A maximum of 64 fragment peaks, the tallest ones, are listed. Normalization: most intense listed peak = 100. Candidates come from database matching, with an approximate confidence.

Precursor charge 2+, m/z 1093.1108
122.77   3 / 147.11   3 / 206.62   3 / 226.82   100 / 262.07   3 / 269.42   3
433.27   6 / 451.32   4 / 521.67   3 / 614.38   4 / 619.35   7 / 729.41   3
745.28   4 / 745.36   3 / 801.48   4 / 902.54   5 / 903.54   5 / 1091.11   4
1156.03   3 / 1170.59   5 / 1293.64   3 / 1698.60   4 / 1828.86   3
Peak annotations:
451.32  y1
614.38  y2
729.41  y3
1170.59  y8
433.27  b1
619.35  b2
902.54  b5
903.54  b5 isotope
Proposed peptides:
- (tmtpro)-QWILGLPGDATDYK(tmtpro) (confident)
Mods: a TMTpro tag on the N-terminus and a TMTpro tag on K14
Chemical formula: C89[13C]14H159N19[15N]4O28
Theoretical neutral mass: 2184.2076 Da
Intensity explained: 21%
Bonds covered: 7 of 13
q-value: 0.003
Measured neutral mass: 2184.207 Da
Order taken from the database: I3-G5, P7-T11

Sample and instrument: The digesting enzyme was trypsin. Recorded on Orbitrap Fusion Lumos.